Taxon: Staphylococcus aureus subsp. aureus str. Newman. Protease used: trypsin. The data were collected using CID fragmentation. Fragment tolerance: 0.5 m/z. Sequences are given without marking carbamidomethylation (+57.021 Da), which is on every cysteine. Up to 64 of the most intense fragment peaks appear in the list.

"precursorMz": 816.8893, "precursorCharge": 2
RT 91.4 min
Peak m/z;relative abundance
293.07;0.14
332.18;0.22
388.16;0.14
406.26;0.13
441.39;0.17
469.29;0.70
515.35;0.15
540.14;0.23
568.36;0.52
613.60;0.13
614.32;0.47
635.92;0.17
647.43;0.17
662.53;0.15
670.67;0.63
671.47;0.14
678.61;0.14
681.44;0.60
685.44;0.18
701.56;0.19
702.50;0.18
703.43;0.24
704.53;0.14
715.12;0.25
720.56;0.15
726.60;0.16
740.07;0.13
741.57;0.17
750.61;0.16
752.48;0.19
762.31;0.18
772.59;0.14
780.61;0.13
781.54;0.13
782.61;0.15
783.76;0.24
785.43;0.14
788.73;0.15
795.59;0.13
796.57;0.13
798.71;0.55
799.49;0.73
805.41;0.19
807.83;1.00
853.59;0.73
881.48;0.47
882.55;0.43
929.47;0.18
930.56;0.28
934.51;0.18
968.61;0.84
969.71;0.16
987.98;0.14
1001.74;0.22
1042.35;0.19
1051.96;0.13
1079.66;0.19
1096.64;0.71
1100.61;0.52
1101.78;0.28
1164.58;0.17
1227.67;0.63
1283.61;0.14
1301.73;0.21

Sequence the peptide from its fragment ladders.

The precursor m/z of 816.8893 at charge 2+ translates to a neutral mass of 1631.764 Da.

y series, reading in from the C-terminus, initial value water plus a proton (19.018):
y 332.18: +313.16 = unidentified residues
y 469.29: +137.11 = H
y 568.36: +99.07 = V
y 681.44: +113.08 = L/I
y 796.57: +115.13 = D
y 853.59: +57.02 = G
y 968.61: +115.02 = D
y 1096.64: +128.03 = K/Q
y 1227.67: +131.03 = M
Last y ion to whole peptide (MH+): 405.10 = unidentified residues

For the b series, read from the N-terminus and start from a proton (1.007):
b2 293.07: +292.06 = a gap, perhaps E + Y
b3 406.26: +113.19 = L/I
b 1164.58: +758.32 = unidentified residues
b 1301.73: +137.15 = H
The whole peptide (MH+ - H2O) lies 313.03 above the last b ion, matching unidentified residues

Putting the steps together: <gap 292.06>LM(K/Q)DGDLVH<gap 313.16>. This is not a full sequence. Read L as L or I.

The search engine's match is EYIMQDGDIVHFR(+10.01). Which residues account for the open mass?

EY weighs 292.106, for the gap of 292.06.
FR(+10.01) weighs 313.178, for the gap of 313.16.
Whole peptide: calculated 1631.764 Da, measured 1631.764.

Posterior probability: 99%
Identified fragments:
293.07 → b(2)
332.18 → y(2)
406.26 → b(3)
469.29 → y(3)
568.36 → y(4)
614.32 → y(10)++
647.43 → b(5)-H2O
681.44 → y(5)
762.31 → b(6)-H2O
796.57 → y(6)
807.83 → precursor-H2O++
853.59 → y(7)
934.51 → b(8)-H2O
968.61 → y(8)
969.71 → y(8) M+1
1096.64 → y(9)
1164.58 → b(10)
1227.67 → y(10)
1283.61 → b(11)-H2O
1301.73 → b(11)